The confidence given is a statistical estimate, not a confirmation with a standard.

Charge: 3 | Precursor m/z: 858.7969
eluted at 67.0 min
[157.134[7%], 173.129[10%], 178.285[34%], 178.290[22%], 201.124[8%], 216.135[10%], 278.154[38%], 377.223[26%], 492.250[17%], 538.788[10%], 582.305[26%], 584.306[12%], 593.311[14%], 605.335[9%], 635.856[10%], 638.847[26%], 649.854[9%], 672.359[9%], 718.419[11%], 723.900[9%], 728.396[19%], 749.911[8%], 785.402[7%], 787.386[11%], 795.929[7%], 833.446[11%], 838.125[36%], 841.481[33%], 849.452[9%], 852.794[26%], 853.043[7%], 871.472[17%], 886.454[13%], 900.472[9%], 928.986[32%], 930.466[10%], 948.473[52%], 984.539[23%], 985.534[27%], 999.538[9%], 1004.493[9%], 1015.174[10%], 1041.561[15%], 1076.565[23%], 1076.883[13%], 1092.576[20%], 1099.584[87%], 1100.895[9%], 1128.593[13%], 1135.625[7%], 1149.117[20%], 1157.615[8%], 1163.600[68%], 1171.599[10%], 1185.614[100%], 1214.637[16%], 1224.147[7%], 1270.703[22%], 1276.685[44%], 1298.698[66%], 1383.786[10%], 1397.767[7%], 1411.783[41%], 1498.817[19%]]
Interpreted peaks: 173.13 = a2, 201.12 = b2, 216.14 = int. SK, 278.15 = y2, 377.22 = y3, 492.25 = y4, 538.79 = y9 2+, 582.31 = y10 2+, 584.31 = b11-H2O 2+, 593.31 = b11 2+, 605.34 = y5, 638.85 = y11 2+, 649.85 = b12 2+, 718.42 = y6, 723.90 = y13 2+, 728.40 = b6, 749.91 = b14 2+, 795.93 = y15 2+, 833.45 = y7, 841.48 = b7, 852.79 = precursor-H2O 3+, 871.47 = b16 2+, 928.99 = b17 2+, 930.47 = y8-H2O, 948.47 = y8, 984.54 = b8, 985.53 = b18 2+, 1041.56 = b9, 1076.57 = y9, 1099.58 = b20 2+, 1128.59 = b10, 1149.12 = b21 2+, 1157.62 = a11, 1163.60 = y10, 1185.61 = b11, 1214.64 = b22 2+, 1270.70 = a12, 1276.69 = y11, 1298.70 = b12, 1383.79 = a13, 1411.78 = b13, 1498.82 = b14
Best match: SLLREEIE[Methyl]GSGILSKDDIIDVMK
Conf.: good
Also possible: none in contention
Formula: C111H192N28O39S; Calculated mass: 2573.3622 Da; Explained intensity: 79%; Bond coverage: 18 of 22; Protein: DNA-directed RNA polymerase subunit beta (rpoB, P0A8V4); Protein's organism: Escherichia coli; Precursor neutral mass: 2573.369 Da; Order not fixed by the main ion series: S1-L2, L3-E6

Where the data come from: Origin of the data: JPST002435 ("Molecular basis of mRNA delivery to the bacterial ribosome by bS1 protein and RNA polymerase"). Derived from Escherichia coli. Sample conditions: fraction: peptide SEC fraction 7. Enzyme used for proteolysis: trypsin. Which instrument and fragmentation? Orbitrap Fusion Lumos and HCD.